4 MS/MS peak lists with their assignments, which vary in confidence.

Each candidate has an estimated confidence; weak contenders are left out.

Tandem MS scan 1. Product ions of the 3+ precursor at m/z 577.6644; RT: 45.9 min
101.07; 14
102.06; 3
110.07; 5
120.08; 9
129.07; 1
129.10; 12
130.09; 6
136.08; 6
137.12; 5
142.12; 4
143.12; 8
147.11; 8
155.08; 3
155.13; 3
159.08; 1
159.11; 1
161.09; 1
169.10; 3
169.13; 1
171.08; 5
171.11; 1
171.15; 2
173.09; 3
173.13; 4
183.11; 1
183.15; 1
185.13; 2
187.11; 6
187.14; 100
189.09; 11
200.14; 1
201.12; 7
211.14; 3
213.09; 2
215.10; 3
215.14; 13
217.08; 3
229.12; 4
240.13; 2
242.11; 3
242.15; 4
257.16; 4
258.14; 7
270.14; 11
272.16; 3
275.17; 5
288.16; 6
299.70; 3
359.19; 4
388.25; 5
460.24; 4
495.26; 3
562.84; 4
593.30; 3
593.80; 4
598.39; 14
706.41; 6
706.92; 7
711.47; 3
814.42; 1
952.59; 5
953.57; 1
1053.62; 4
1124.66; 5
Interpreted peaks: 101.07 Q immonium, 129.10 y1-18, 130.09 y1-17, 147.11 y1, 159.08 b1, 257.16 y2-18, 258.14 y2-17, 272.16 b2, 275.17 y2, 299.70 y5^2, 388.25 y3, 460.24 b4, 598.39 y5, 711.47 y6, 952.59 y9-18, 953.57 y9-17
Rank 1: (cam)-TITSVAMTSALPIIQK
Confidence: likely
Precursor neutral mass: 1729.971 Da

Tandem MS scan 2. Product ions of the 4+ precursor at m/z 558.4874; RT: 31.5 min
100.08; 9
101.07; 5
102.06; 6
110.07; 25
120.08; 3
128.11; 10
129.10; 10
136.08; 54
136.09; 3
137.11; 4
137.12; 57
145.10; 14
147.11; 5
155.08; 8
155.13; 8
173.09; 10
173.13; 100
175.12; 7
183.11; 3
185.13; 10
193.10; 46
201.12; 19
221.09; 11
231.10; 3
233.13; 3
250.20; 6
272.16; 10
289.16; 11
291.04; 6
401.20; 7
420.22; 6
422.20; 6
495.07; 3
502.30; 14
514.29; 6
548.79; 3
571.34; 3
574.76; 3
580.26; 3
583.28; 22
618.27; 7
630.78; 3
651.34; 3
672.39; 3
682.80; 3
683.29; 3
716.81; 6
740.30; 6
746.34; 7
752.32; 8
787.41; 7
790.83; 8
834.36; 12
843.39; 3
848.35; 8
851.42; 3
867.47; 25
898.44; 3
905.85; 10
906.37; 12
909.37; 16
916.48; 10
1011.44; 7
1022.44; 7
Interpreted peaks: 102.06 E immonium, 110.07 H immonium, 136.08 Y immonium, 173.13 a2, 183.11 b2-18, 185.13 y1, 193.10 internal GY-28, 201.12 b2, 221.09 internal GY, 272.16 y2, 401.20 y3, 514.29 y4, 574.76 y9^2, 618.27 y10^2, 651.34 y5, 682.80 y11^2, 740.30 y12^2, 752.32 b7, 790.83 y13^2, 848.35 y14^2, 851.42 y7, 905.85 y15^2, 1011.44 y8
Rank 1: SIGYDDTDESHC(cam)AEHIESR(+10)
Confidence: confident
Precursor neutral mass: 2229.920 Da
Stretches of unproven order: S1-I2, G3-Y4, A13-E14

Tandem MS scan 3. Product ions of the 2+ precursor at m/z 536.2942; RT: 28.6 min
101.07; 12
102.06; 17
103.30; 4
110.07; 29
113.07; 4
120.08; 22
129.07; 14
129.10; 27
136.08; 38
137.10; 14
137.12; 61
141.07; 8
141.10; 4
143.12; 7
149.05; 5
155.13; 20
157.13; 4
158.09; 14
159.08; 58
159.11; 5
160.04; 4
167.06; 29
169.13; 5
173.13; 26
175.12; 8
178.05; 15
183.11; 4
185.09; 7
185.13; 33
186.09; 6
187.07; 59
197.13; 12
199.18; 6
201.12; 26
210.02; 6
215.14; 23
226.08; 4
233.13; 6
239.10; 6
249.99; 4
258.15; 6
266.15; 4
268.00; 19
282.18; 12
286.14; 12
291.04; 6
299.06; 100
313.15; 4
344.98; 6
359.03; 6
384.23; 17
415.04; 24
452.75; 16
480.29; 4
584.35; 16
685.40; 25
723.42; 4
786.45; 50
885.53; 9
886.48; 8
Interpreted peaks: 137.12 y1-18, 155.13 y1, 159.08 a2, 187.07 b2, 258.15 a3, 286.14 b3, 384.23 y4, 584.35 y6, 685.40 y7, 786.45 y8, 885.53 y9
Rank 1: DAVTTTVTGAK(+8)
Confidence: confident
Precursor neutral mass: 1070.574 Da
Stretches of unproven order: D1-A2, T6-V7, T8-A10

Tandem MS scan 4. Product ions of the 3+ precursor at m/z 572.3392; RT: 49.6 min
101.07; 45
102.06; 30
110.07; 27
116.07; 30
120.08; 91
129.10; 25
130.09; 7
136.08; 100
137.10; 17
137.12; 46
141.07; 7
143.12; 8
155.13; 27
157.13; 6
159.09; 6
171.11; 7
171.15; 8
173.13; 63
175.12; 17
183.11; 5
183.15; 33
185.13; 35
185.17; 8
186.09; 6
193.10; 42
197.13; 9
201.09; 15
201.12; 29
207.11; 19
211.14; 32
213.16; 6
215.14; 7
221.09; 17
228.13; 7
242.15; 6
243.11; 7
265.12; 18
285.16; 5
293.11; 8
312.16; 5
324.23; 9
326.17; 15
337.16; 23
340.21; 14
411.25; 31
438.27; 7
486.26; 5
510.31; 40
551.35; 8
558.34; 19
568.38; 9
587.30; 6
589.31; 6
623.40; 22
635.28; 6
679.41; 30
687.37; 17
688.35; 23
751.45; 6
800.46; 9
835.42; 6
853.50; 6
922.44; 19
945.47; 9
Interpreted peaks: 101.07 Q immonium, 137.12 y1-18, 155.13 y1, 183.15 a2, 211.14 b2, 285.16 internal VAN, 324.23 b3, 340.21 y3, 411.25 y4, 438.27 internal PILN, 510.31 y5, 551.35 b5, 623.40 y6, 679.41 b6, 751.45 y7
Rank 1: LPILNQPSTQIVANAK(+8)
Confidence: confident
Precursor neutral mass: 1713.996 Da
Stretches of unproven order: L1-P2, L4-N5, P7-T9, N14-A15

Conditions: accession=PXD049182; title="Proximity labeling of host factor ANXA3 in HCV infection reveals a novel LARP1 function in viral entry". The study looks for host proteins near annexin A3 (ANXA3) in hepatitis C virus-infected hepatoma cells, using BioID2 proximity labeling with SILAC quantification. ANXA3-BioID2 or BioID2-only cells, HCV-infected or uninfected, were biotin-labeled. Experimental condition: organism: Homo sapiens; hepatitis C virus; strain: Huh7.5; material: cell lysate streptavidin pull-down; extract: biotinylated proteins, streptavidin enrichment, in-gel trypsin digest. Enzyme used for proteolysis: trypsin. Instrument: Q Exactive, HCD.